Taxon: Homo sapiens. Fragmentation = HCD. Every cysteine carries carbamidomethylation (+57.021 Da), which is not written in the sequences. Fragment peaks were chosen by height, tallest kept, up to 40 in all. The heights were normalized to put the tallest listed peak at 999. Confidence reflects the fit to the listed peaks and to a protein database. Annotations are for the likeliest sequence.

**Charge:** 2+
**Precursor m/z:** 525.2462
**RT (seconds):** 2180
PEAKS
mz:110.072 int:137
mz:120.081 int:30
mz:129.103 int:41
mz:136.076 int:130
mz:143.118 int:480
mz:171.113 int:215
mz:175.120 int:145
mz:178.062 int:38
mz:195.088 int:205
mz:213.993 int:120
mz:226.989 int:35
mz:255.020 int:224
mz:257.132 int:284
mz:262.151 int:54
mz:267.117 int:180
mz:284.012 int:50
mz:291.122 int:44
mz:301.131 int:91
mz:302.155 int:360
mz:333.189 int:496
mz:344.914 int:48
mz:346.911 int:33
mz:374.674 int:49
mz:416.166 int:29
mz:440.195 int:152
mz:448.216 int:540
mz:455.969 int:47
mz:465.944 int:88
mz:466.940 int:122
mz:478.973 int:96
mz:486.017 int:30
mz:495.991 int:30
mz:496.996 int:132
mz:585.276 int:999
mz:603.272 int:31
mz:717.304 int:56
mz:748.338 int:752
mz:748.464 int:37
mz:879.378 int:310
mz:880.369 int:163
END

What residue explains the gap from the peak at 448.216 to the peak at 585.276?
The spacing comes out at 137.060. That corresponds to histidine (H), residue mass 137.059.

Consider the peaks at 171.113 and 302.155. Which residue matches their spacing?
Delta = 131.042; match: methionine (M) (residue mass 131.040).

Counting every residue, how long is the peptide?
9 residues.

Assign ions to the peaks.
175.120: y(1) +R; 262.151: y(2) +S; 333.189: y(3) +A; 448.216: y(4) +D; 585.276: y(5) +H; 748.338: y(6) +Y; 374.674: y(6)++; 879.378: y(7) +M; 440.195: y(7)++; 171.113: b(2) +GL; 302.155: b(3) +M; 717.304: b(6) +YHD; 143.118: a(2); 301.131: internal YH; 110.072: immonium H; 136.076: immonium Y

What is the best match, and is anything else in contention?
  GLMYHDASR [high]

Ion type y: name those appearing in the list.
y1, y2, y3, y4, y5, y6 and y7.

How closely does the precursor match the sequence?
A theoretical m/z of 525.2453 puts the error at +1.7 ppm.